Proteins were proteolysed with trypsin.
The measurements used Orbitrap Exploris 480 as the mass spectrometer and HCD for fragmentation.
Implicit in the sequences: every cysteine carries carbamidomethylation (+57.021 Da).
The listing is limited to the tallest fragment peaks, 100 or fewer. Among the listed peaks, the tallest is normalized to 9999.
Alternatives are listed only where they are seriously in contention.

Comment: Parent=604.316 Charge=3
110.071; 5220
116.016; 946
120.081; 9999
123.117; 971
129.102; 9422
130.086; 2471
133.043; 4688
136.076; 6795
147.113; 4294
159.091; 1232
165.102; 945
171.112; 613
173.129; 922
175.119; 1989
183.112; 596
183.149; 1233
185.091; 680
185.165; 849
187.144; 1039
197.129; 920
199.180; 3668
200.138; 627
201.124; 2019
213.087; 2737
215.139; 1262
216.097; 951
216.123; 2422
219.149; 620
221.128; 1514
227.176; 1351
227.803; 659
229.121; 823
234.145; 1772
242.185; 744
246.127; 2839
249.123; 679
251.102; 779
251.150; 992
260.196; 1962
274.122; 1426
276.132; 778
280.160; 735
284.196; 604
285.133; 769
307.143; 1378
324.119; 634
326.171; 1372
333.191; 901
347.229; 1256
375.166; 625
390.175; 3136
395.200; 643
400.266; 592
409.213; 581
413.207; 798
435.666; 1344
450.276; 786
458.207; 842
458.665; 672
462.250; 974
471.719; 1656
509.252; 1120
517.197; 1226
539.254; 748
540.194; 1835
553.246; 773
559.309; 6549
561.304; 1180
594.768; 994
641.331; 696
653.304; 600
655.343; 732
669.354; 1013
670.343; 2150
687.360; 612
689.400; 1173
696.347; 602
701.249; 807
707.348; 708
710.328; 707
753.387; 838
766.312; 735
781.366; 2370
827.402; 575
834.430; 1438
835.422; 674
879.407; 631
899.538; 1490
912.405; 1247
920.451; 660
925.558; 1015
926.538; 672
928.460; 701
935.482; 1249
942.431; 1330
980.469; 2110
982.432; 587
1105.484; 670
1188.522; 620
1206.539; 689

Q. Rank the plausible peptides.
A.
* CLIHEGAMPIKVEWK (very strong)

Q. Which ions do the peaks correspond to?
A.
- 110.071: imm H
- 129.102: y1-H2O
- 130.086: y1-NH3
- 133.043: a1
- 147.113: y1
- 159.091: imm W
- 246.127: a2
- 274.122: b2
- 333.191: y2
- 450.276: y7 2+
- 561.304: y4
- 653.304: b5
- 689.400: y5
- 710.328: b6
- 781.366: b7
- 899.538: y7
- 912.405: b8

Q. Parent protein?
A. Basement membrane-specific heparan sulfate proteoglycan core protein (Hspg2, Q05793), residues 2365 to 2379.

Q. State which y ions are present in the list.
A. y1, y2, y4, y5 and y7.

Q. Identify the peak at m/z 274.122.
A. That peak, m/z 274.122, is b2: the first 2 residues (CL), charge 1+.